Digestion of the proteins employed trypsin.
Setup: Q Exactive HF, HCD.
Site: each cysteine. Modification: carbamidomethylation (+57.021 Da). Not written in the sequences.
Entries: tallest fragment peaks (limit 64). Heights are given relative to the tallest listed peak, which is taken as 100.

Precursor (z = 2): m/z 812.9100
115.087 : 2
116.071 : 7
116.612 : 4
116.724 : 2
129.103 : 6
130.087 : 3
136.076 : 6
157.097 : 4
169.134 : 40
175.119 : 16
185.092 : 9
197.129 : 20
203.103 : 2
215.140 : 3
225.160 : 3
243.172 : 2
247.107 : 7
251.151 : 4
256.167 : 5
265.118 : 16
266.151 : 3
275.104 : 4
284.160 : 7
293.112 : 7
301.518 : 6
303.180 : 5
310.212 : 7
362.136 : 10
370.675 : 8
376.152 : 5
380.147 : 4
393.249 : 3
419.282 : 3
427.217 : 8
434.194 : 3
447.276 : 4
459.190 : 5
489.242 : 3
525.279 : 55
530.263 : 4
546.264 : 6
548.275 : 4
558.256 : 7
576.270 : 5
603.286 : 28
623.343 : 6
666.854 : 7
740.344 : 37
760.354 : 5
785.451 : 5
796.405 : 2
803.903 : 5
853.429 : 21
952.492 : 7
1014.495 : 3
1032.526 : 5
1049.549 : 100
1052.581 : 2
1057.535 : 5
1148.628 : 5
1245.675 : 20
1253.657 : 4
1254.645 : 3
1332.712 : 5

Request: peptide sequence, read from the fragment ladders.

Charge 2+ and m/z 812.9100 put the neutral mass of the precursor at 1623.805 Da.

Series: y; read from: C-terminus; start: water plus a proton (19.018):
y1 175.119: +156.101 = R
y? 489.242: +314.123 = a gap that may be Q + W (this step gives no order)
y? 546.264: +57.022 = G
y? 603.286: +57.022 = G
y? 740.344: +137.058 = H
y? 853.429: +113.085 = L/I
y? 952.492: +99.063 = V
y? 1049.549: +97.057 = P
y? 1148.628: +99.079 = V
y? 1245.675: +97.047 = P
y? 1332.712: +87.037 = S
Step from the final y ion to the whole peptide (MH+): 292.10 = a gap that may be E + Y (this step gives no order)

b series | from N-terminus | start H+ (1.007):
b2 293.112: +292.105 = a gap that may be E + Y (this step gives no order)
b3 380.147: +87.035 = S
b5 576.270: +196.123 = a gap that may be P + V (this step gives no order)

So far the sequence reads {292.105}SPVPVLHGG{314.123}R, with masses in place of the unread parts. Each L may be isoleucine.

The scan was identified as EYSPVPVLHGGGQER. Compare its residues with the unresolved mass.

292.105: EY, 292.106 by calculation
314.123: GQE, 314.123 by calculation
Peptide mass: 1623.801 Da (calculated).

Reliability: 0.99
Fragment matches: y1 at 175.12; y4 at 489.24; y5 at 546.26; y6 at 603.29; y7 at 740.34; y7 2+ at 370.68; y8 at 853.43; y8 2+ at 427.22; y9 at 952.49; y10 at 1049.55; y10 2+ at 525.28; y11 at 1148.63; y12 at 1245.68; y12 2+ at 623.34; y13 at 1332.71; y13 2+ at 666.85; b2 at 293.11; b3 at 380.15; b5 at 576.27; y10-NH3 at 1032.53; b2-H2O at 275.10; b3-H2O at 362.14; b4-H2O at 459.19; b5-H2O at 558.26; a2 at 265.12; a5 at 548.28; parent-H2O 2+ at 803.90; internal SP-CO at 157.10; internal PV-CO at 169.13; internal SP at 185.09; internal PV at 197.13; internal LH at 251.15; internal SPV-H2O at 266.15; internal SPV at 284.16; internal PVL at 310.21; internal PVPV at 393.25; imm. Y at 136.08